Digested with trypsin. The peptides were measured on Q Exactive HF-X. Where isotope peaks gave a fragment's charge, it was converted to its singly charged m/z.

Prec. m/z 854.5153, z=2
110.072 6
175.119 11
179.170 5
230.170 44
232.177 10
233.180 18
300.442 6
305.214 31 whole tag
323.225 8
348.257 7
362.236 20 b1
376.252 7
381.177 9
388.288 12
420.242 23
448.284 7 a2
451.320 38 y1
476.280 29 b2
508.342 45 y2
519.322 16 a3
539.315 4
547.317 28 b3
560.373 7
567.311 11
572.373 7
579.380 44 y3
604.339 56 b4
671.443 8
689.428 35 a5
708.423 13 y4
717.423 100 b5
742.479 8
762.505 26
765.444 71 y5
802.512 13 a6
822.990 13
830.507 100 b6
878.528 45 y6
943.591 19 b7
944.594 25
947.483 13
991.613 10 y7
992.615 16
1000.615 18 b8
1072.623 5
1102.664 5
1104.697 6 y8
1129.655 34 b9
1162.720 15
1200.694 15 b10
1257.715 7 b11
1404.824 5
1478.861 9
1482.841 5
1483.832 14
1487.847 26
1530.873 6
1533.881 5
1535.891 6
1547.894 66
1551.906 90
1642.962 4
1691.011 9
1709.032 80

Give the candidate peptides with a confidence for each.
[+304.2071]-GNAGLLLGEAGK[+304.2071]
Certainty: firm

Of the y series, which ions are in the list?
y1, y2, y3, y4, y5, y6, y7 and y8.

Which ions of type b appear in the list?
b1, b2, b3, b4, b5, b6, b7, b8, b9, b10 and b11.

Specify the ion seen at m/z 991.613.
Peak m/z 991.613 -> y7: the last 7 residues (LLGEAGK), charge 1+.